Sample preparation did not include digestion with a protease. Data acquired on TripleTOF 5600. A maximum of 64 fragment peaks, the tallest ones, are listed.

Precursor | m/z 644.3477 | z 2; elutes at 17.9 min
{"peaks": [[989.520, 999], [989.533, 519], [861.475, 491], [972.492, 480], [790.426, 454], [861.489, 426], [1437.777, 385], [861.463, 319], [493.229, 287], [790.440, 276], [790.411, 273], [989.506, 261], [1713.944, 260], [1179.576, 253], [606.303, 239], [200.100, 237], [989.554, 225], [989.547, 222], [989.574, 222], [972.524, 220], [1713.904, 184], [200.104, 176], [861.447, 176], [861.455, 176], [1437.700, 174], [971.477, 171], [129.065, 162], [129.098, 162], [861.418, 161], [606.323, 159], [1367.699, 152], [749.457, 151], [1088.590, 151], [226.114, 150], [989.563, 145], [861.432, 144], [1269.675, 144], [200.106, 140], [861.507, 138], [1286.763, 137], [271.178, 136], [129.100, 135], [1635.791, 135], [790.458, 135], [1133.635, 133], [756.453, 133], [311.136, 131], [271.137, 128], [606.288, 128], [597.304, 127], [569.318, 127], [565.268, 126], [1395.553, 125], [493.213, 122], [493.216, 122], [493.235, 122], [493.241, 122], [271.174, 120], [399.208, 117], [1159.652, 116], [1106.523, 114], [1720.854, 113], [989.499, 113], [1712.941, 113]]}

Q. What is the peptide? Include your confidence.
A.
1. GAAVQAAILSGDKS [near certain, 99%]

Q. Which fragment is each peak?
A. 129.07: b2; 200.10: b3; 271.14: int QAA; 606.30: y6; 790.43: y8; 861.46: y9; 972.49: y10-NH3; 989.52: y10; 1088.59: y11

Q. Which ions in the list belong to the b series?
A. b2 and b3.

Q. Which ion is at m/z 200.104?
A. The peak at m/z 200.104 is the ion b3, which here means the first 3 residues (GAA), charge 1+.

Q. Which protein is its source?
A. Heat shock cognate 71 kDa protein (HSPA8, P11142), residues 372 to 385.

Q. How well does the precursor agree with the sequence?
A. m/z calculated: 644.3488. Resulting error: -1.7 ppm.